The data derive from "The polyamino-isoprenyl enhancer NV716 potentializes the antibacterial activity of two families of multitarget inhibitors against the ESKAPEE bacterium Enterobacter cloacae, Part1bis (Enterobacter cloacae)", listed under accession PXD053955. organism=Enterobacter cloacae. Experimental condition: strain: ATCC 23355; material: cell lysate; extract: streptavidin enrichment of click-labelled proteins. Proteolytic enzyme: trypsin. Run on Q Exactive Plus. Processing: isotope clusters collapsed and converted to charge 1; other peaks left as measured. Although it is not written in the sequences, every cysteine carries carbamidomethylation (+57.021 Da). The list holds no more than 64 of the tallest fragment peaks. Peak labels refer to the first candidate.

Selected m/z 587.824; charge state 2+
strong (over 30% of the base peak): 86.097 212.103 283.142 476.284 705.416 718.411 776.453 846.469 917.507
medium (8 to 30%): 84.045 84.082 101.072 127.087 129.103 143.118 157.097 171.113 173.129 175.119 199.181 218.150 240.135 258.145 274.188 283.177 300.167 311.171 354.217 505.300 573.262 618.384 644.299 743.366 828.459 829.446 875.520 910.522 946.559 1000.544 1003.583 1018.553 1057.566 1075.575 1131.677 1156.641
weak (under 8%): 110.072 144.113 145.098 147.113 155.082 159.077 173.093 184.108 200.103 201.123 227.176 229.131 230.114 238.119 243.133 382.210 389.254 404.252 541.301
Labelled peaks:
y1 175.119
y3 389.254
y4 476.284
y6 718.411
y7 846.469
y8 917.507
y9 1018.553
y10 1075.575
b2 157.097
b3 258.145
y7-H2O 828.459
y7-NH3 829.446
y10-H2O 1057.566
b3-H2O 240.135
b4-H2O 311.171
a2 129.103
int. GTA-H2O 212.103
int. GTA 230.114
imm(E-H2O) 84.045
imm(L/I) 86.097
imm(Q) 101.072
Top hit: VGTAQELSTLR
Estimated confidence: secure
Mods: none
Matched intensity: 43%
Bonds covered: 8 of 10
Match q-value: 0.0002
Precursor neutral mass: 1173.633 Da